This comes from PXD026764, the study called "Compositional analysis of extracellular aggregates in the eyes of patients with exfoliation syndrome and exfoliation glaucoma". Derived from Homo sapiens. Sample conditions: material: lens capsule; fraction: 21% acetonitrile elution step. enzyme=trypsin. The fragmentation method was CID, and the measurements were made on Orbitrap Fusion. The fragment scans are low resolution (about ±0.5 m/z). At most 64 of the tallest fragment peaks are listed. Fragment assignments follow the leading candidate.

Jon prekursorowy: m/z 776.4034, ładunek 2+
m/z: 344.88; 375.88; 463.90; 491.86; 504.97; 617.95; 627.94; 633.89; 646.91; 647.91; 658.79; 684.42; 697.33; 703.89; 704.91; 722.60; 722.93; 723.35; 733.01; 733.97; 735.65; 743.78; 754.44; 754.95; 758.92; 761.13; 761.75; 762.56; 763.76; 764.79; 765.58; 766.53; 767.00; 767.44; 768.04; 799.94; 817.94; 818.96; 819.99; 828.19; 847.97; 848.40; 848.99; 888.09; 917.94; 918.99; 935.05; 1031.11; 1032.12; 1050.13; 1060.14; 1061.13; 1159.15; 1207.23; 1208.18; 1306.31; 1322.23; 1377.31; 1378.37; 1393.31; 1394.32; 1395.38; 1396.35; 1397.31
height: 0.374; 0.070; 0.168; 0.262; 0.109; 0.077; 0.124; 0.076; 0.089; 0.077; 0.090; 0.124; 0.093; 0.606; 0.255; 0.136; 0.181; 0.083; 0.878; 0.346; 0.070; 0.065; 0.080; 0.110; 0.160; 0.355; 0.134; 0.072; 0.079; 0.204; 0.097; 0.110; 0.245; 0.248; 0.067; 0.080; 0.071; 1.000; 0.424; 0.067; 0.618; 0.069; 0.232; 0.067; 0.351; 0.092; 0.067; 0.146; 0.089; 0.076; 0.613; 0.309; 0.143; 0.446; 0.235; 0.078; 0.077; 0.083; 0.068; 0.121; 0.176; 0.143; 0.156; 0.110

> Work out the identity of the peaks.
y5 (633.89), y6 (733.01), y7 (847.97), y9 (1060.14), y10 (1207.23), b1 (344.88), b2 (491.86), b4 (703.89), b5 (818.96), b7 (1031.11), b8 (1159.15), b9 (1306.31), b10 (1377.31), y3-NH3 (375.88), a2 (463.90), parent-H2O++ (767.00), b4 M+1 (704.91), y6 M+1 (733.97), b5 M+1 (819.99), b7 M+1 (1032.12), y9 M+1 (1061.13), y10 M+1 (1208.18), b10 M+1 (1378.37)

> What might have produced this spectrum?
[+229.1629]-DFPDDVIQFAR [99%]